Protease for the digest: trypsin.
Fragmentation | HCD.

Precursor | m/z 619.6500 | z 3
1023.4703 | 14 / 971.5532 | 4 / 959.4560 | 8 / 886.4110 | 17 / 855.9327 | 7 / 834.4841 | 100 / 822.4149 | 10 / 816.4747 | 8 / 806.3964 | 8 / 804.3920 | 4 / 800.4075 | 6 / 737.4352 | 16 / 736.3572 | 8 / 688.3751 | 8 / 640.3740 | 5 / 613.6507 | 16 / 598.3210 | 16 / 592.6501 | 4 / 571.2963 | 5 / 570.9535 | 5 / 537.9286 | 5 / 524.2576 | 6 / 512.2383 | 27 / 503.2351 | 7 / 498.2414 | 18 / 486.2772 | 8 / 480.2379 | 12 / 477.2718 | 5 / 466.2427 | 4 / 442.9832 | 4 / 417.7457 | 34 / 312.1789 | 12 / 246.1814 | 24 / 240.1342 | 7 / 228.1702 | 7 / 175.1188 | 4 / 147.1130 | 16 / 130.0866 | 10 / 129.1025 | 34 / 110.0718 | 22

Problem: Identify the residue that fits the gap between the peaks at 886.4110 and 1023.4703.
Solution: Peak-to-peak difference 137.0593; matches histidine (H), residue mass 137.0589.

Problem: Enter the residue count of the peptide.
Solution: It contains 17 residues.

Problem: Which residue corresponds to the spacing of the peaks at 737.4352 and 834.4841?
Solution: It works out to 97.0489, which fits proline (P) (residue mass 97.0528).

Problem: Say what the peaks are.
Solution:
y8: 834.4841
y1-H2O: 129.1025
y8++: 417.7457
b9++: 512.2383
y2: 246.1814
imm(H): 110.0718
b8: 886.4110
y7: 737.4352
y1: 147.1130
precursor-H2O+++: 613.6507
y11++: 598.3210
b9: 1023.4703
y6-NH3++: 312.1789
b8-CH4SO: 822.4149
y1-NH3: 130.0866
y8-H2O: 816.4747
y13++: 736.3572
y9++: 486.2772
b15++: 806.3964
b9-H2O++: 503.2351
b3-H2O: 240.1342
y2-H2O: 228.1702
y14++: 800.4075
y9-H2O++: 477.2718
y6: 640.3740

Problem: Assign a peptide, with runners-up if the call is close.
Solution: GSIKEM(ox)SHHPPGHTVVK
Chance of being right: 99%

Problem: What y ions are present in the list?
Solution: y1, y2, y6, y7, y8, y9, y11, y13 and y14.

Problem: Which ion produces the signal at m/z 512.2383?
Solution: That's b9++ at m/z 512.2383, in other words the first 9 residues (GSIKEMSHH), charge 2+.

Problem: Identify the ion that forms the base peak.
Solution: What appears at m/z 834.4841 is y8, namely the last 8 residues (PPGHTVVK), charge 1+.

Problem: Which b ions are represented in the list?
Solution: b8, b9 and b15.